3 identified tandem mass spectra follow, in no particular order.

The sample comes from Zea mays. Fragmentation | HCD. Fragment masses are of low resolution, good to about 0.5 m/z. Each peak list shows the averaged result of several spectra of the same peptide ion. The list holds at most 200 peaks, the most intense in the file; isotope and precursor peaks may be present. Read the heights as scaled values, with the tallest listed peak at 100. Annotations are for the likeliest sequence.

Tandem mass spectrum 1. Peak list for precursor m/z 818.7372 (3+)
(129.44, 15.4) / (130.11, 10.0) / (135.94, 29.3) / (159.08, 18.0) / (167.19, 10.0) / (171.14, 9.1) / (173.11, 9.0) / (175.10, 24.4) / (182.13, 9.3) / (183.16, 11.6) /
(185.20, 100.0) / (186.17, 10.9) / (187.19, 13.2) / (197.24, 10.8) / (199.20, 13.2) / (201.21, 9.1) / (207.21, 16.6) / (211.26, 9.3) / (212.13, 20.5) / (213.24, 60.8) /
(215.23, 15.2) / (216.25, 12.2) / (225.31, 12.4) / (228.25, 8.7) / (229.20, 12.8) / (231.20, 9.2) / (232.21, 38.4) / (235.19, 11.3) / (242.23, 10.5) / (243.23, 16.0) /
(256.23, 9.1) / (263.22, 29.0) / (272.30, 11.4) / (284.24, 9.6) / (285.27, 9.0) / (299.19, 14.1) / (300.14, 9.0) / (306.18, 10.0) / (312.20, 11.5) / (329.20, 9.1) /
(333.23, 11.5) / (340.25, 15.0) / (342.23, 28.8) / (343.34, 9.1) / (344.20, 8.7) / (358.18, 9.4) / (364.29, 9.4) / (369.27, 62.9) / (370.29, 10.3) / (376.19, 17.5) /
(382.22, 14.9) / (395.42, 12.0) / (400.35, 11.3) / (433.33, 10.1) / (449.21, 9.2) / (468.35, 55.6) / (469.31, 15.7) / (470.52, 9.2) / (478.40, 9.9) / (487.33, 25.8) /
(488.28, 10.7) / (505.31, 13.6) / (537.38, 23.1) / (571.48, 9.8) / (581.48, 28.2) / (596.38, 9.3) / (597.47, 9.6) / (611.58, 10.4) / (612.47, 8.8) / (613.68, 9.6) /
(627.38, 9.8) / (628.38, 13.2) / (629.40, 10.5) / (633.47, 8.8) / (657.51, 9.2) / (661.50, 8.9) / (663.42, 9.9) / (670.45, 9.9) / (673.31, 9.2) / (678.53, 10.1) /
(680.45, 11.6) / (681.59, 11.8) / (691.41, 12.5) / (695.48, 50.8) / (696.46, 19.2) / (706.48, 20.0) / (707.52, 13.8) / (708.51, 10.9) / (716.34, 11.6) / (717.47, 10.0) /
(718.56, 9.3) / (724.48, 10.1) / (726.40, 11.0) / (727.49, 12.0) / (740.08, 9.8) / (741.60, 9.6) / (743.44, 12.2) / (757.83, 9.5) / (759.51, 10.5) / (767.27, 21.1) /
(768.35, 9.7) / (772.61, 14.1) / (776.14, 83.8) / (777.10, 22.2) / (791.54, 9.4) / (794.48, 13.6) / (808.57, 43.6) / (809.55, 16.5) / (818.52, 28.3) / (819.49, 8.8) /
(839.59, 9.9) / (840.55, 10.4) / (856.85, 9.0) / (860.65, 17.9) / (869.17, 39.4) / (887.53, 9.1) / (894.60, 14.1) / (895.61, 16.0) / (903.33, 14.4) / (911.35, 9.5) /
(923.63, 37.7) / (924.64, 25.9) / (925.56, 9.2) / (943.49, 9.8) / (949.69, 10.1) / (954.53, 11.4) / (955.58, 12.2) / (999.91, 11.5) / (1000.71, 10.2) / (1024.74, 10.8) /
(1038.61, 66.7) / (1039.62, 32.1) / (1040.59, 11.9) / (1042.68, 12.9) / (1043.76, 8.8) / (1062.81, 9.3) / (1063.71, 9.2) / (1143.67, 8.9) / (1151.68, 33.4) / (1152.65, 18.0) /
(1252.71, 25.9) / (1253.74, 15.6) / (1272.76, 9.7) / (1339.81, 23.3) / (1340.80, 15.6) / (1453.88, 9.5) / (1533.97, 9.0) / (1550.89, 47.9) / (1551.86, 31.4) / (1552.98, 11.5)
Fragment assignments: 185.20 a2+; 776.14 y14++; 1038.61 y9+; 369.27 y3+; 213.24 b2+; 468.35 y4+; 695.48 y6+; 808.57 y7+; 869.17 y15++; 232.21 y2+; 923.63 y8+; 1151.68 y10+; 1039.62 y9+ 13C; 342.23 b3+; 581.48 y5+; 924.64 y8+ 13C; 1252.71 y11+; 175.10 y1+; 1339.81 y12+; 696.46 y6+ 13C; 159.08 W immonium; 1152.65 y10+ 13C; 809.55 y7+ 13C; 469.31 y4+ 13C; 1253.74 y11+ 13C; 1340.80 y12+ 13C; 215.23 y2-NH3+; 370.29 y3+ 13C; 670.45 y12++; 791.54 y7-NH3+
Potential peptides:
  VIELDM(+15.99)WPN(+0.98)STIDDINIVHGR	0.95
Stretches of unproven order: V1-I2, L4-M6, P8-N9

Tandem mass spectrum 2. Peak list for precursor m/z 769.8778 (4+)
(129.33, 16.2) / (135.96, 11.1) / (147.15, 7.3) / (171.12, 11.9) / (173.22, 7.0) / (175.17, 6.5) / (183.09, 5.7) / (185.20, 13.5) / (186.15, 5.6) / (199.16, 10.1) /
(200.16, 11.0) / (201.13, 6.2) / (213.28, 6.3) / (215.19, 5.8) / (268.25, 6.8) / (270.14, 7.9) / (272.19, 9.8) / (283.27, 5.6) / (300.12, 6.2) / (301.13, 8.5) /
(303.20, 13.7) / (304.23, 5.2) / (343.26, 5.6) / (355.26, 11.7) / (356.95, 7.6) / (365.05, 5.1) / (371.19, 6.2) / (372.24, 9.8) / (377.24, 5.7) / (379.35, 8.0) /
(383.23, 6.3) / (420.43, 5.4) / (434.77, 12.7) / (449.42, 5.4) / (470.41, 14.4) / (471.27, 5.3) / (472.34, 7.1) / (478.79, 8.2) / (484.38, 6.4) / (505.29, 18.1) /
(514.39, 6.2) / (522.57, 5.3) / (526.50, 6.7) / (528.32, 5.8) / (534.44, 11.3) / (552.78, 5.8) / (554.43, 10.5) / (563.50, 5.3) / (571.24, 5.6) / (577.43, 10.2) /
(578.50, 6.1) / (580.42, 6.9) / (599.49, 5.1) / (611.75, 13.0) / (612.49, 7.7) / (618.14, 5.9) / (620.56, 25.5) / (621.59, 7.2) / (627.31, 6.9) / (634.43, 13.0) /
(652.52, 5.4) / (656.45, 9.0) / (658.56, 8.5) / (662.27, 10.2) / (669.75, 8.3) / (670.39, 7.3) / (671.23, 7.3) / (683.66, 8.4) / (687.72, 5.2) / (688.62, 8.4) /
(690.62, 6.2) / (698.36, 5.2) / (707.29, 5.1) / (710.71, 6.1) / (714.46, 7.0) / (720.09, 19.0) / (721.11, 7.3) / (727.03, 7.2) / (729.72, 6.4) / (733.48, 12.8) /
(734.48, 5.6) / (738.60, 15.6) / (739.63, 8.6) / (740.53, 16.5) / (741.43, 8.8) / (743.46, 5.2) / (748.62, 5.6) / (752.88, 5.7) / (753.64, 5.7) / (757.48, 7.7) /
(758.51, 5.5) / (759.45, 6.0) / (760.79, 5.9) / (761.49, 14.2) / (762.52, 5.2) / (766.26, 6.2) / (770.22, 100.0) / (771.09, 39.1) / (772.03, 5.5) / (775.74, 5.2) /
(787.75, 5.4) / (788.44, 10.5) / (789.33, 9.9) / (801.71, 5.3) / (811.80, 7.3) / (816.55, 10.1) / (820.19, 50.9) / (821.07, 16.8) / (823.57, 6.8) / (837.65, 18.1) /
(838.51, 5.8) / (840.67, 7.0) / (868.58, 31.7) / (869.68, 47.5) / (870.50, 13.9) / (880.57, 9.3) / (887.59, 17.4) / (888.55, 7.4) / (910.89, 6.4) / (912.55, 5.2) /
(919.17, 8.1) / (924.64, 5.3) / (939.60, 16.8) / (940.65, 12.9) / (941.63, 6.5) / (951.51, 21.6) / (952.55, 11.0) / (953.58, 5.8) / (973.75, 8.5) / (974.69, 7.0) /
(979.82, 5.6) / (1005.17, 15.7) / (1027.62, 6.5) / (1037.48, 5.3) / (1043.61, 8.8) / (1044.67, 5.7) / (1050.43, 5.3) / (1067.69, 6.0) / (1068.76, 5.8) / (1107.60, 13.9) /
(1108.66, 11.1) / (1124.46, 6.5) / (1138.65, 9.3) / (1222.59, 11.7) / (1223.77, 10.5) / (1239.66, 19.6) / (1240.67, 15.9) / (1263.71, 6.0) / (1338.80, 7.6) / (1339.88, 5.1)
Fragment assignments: 820.19 y15++ or b15++; 869.68 y16++; 868.58 b7+; 951.51 y8+; 720.09 b13++ or y13++; 505.29 y4+; 939.60 b8+; 740.53 b6+; 1005.17 y19++; 1107.60 y10+; 303.20 y2+; 185.20 a2+; 634.43 y5+; 940.65 b8+ 13C; 733.48 y6+; 1222.59 y11+; 1108.66 y10+ 13C; 952.55 y8+ 13C; 554.43 y10++ or b10-H2O++; 1223.77 y11+ 13C; 577.43 b5+; 880.57 y7+; 741.43 b6+ 13C; 919.17 y17++ or b17-H2O++; 147.15 y1+; 213.28 b2+; 734.48 y6+ 13C; 449.42 b4+; 563.50 b10++
Potential peptides:
  VLVHQYQAQ(+0.98)GDVVVTSEDGVAM(+15.99)VESDRK	0.95
Stretches of unproven order: V1-L2, V3-H4, D11-V12, V13-E17, G19-V20, S25-D26

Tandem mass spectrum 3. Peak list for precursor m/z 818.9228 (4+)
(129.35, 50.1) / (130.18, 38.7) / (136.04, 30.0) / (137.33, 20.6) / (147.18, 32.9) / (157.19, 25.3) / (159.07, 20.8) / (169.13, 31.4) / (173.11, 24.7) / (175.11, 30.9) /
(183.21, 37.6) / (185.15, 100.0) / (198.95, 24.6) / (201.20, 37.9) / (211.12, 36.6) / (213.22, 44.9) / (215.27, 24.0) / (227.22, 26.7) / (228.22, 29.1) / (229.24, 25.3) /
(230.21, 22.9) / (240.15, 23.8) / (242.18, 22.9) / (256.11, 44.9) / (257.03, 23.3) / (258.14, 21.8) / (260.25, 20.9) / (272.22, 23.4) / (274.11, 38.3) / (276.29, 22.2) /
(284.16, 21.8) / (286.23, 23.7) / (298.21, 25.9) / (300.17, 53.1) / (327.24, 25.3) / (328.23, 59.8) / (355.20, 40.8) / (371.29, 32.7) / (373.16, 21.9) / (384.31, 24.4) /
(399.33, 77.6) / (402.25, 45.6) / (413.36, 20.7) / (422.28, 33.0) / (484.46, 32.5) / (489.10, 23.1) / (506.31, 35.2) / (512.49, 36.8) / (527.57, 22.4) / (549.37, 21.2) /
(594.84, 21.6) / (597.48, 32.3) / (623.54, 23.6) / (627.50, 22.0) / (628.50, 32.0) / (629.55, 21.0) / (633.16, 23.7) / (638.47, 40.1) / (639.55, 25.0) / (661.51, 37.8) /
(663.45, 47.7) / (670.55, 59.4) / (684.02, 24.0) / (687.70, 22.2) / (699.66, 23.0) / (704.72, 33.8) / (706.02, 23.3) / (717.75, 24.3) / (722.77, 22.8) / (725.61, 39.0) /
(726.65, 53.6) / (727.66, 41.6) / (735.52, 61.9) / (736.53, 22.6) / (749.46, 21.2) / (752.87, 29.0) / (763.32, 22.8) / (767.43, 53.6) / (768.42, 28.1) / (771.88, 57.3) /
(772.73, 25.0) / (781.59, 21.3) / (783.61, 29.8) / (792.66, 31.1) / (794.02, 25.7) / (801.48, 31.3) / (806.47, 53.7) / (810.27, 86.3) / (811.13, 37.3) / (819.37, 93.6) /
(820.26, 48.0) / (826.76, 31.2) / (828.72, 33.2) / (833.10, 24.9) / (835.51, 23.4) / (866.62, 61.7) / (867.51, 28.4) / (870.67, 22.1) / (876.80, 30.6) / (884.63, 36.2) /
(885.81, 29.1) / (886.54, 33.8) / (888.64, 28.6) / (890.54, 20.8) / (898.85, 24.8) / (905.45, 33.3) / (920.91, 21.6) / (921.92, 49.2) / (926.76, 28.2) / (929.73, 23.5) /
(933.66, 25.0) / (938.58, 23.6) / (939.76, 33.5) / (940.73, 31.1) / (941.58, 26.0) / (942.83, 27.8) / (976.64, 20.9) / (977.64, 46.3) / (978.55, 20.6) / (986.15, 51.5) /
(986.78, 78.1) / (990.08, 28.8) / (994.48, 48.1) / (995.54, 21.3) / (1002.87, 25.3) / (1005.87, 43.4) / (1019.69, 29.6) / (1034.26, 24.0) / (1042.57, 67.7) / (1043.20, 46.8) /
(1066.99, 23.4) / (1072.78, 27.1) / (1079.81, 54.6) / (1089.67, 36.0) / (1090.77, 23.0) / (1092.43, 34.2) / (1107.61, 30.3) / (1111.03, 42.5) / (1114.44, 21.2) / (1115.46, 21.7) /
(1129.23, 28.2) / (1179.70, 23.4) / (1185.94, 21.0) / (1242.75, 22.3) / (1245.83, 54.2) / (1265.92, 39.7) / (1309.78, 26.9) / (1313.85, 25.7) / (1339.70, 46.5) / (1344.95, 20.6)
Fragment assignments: 185.15 a2+; 399.33 b4+; 866.62 y7+; 328.23 b3+; 1245.83 b12+; 767.43 y6+; 300.17 a3+; 994.48 y8+; 213.22 b2+; 638.47 y5+; 512.49 b5+; 422.28 y3+; 147.18 y1+; 826.76 y15++; 1107.61 y9+; 867.51 y7+ 13C; 768.42 y6+ 13C; 1309.78 y11+; 623.54 b12++; 995.54 y8+ 13C; 749.46 y6-H2O+
Potential peptides:
  VIDALPVTAHPMTQFTAGIMALQVESEFQK	0.99
Stretches of unproven order: V1-I2, P6-M12, T13-F15, T16-I19, M20-A21, S26-E27, F28-Q29